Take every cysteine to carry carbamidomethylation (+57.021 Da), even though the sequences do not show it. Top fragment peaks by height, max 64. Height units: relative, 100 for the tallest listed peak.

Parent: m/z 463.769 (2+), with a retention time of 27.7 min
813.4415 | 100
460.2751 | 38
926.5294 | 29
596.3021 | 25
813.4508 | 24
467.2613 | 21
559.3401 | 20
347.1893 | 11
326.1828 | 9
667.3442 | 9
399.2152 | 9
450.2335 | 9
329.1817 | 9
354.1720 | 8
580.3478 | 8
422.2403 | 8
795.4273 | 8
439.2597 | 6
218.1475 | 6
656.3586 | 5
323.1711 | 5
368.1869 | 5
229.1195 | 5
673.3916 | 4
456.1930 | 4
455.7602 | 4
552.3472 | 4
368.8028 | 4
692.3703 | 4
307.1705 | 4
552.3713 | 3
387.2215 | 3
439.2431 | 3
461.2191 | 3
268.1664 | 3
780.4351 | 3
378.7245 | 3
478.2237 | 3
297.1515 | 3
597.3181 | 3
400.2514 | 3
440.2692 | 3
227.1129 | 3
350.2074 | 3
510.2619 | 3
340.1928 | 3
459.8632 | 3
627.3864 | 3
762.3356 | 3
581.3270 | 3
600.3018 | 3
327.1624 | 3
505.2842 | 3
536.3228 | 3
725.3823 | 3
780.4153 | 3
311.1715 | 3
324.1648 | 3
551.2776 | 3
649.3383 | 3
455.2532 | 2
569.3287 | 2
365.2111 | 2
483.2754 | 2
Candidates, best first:
1) LGT(-18.01)NVIEAK | 0.85
2) none of these | 0.15
Share of listed intensity explained: 44%; Protein: Energy-dependent translational throttle protein EttA (ettA, A0A1M5SNN9); Residues: 328-336; Protein's organism: Flavobacterium johnsoniae
Peak labels:
813.4415 | 100 (unknown)
460.2751 | 38 (y4+)
926.5294 | 29 (precursor+)
596.3021 | 25 (unknown)
813.4508 | 24 (y8+)
467.2613 | 21 (b5+)
559.3401 | 20 (y5+)
347.1893 | 11 (y3+)
326.1828 | 9 (unknown)
667.3442 | 9 (unknown)
399.2152 | 9 (unknown)
450.2335 | 9 (b5-NH3+)
329.1817 | 9 (y3-H2O+)
354.1720 | 8 (internal GT(-18.01)NV)
580.3478 | 8 (b6+)
422.2403 | 8 (unknown)
795.4273 | 8 (y8-H2O+)
439.2597 | 6 (unknown)
218.1475 | 6 (y2+)
656.3586 | 5 (y6-NH3+)
323.1711 | 5 (unknown)
368.1869 | 5 (b4+)
229.1195 | 5 (unknown)
673.3916 | 4 (y6+)
456.1930 | 4 (unknown)
455.7602 | 4 (unknown)
552.3472 | 4 (a6+)
368.8028 | 4 (unknown)
692.3703 | 4 (b7-NH3+)
307.1705 | 4 (unknown)
552.3713 | 3 (unknown)
387.2215 | 3 (unknown)
439.2431 | 3 (unknown)
461.2191 | 3 (unknown)
268.1664 | 3 (unknown)
780.4351 | 3 (unknown)
378.7245 | 3 (unknown)
478.2237 | 3 (unknown)
297.1515 | 3 (internal T(-18.01)NV)
597.3181 | 3 (unknown)
400.2514 | 3 (unknown)
440.2692 | 3 (unknown)
227.1129 | 3 (unknown)
350.2074 | 3 (unknown)
510.2619 | 3 (unknown)
340.1928 | 3 (unknown)
459.8632 | 3 (unknown)
627.3864 | 3 (unknown)
762.3356 | 3 (unknown)
581.3270 | 3 (unknown)
600.3018 | 3 (unknown)
327.1624 | 3 (unknown)
505.2842 | 3 (unknown)
536.3228 | 3 (unknown)
725.3823 | 3 (unknown)
780.4153 | 3 (b8+)
311.1715 | 3 (unknown)
324.1648 | 3 (unknown)
551.2776 | 3 (unknown)
649.3383 | 3 (unknown)
455.2532 | 2 (precursor-NH3++)
569.3287 | 2 (unknown)
365.2111 | 2 (unknown)
483.2754 | 2 (unknown)

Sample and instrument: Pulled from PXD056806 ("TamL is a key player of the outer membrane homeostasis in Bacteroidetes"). Organism of origin: Flavobacterium johnsoniae. Digested with trypsin. Mass spectrometer: timsTOF Pro.